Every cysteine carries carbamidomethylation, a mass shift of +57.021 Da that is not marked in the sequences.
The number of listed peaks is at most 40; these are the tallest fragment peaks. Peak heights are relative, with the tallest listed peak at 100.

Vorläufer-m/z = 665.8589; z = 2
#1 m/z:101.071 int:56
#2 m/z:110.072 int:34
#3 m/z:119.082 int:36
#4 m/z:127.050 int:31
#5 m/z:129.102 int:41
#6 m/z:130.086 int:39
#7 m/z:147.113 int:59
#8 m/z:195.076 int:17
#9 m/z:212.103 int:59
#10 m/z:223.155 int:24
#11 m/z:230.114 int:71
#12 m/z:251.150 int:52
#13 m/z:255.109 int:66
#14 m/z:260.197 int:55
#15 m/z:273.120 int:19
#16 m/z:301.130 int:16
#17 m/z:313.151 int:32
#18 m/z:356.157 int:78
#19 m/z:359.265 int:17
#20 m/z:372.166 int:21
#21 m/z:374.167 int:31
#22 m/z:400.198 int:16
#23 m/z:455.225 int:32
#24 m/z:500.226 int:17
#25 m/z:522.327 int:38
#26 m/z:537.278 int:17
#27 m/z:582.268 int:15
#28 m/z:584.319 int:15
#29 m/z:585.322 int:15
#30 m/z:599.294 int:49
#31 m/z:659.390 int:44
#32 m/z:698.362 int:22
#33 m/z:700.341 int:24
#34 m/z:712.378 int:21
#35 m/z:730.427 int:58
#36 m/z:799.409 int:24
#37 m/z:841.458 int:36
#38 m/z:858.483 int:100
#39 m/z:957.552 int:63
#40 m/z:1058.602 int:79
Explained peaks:
m/z 101.071: immonium Q
m/z 110.072: immonium H
m/z 129.102: y1-18
m/z 130.086: y1-17
m/z 147.113: y1
m/z 212.103: internal QT-18
m/z 230.114: internal QT
m/z 255.109: b2-18
m/z 260.197: y2
m/z 273.120: b2
m/z 301.130: internal HY
m/z 356.157: b3-18
m/z 359.265: y3
m/z 372.166: internal AHY
m/z 374.167: b3
m/z 400.198: internal HYV
m/z 455.225: b4-18
m/z 500.226: internal QAHY
m/z 522.327: y4
m/z 585.322: y10-17^2
m/z 659.390: y5
m/z 730.427: y6
m/z 841.458: y7-17
m/z 858.483: y7
m/z 957.552: y8
m/z 1058.602: y9
Leading candidate: [Carbamyl]-TQTVQAHYVLK - 90%
Modified residues: carbamylation on the N-terminus | Theoretical neutral mass: 1329.7041 Da | Explained intensity: 75% | Backbone bonds with an ion: 9 of 10 | Protein match: Alpha-2-macroglobulin (A2M, Q7SIH1) | Protein positions: 473-483 | Measured neutral mass: 1329.703 Da

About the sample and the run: The material is from Mus musculus. Sample details: strain: NIH3T3; material: cell lysate; extract: biotinylated 20(S)-hydroxycholesterol probe pulldown. Digestion of the proteins employed trypsin. Fragmented using HCD.